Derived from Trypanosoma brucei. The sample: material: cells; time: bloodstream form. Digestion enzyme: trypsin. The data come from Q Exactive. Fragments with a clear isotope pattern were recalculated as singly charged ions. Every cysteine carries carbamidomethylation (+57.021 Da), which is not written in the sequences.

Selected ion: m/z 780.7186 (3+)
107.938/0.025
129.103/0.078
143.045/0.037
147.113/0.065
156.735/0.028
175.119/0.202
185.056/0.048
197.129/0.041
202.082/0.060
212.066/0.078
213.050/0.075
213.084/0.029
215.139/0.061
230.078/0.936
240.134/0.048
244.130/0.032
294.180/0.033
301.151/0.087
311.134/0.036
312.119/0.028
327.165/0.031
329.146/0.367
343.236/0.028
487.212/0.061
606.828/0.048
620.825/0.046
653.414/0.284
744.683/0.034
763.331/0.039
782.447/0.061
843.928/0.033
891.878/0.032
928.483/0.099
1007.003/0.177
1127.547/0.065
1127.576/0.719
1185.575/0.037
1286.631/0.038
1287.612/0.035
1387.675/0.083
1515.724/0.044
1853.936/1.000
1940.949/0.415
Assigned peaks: 147.113 y1; 343.236 y3; 653.414 y6; 782.447 y7; 1185.575 y11; 1286.631 y12; 1387.675 y13; 1515.724 y14; 1853.936 y18; 1940.949 y19; 230.078 b2; 329.146 b3; 487.212 b5; 129.103 y1-H2O; 212.066 b2-H2O; 213.050 b2-NH3; 311.134 b3-H2O; 312.119 b3-NH3; 202.082 a2; 301.151 a3; 197.129 internal PV; 240.134 internal PAA; 327.165 internal ASPA
Proposed sequence: DNVASPAAVQTTSNSDEPGRPVK, 99%
Formula: C96H158N30O38; Theoretical neutral mass: 2339.1353 Da; Share of listed intensity explained: 69%; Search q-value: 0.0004; Source protein: Uncharacterized protein (Tb08.10K10.50, Q57YU9); Position in protein: 340-362; Species: Trypanosoma brucei; Observed mass: 2339.134 Da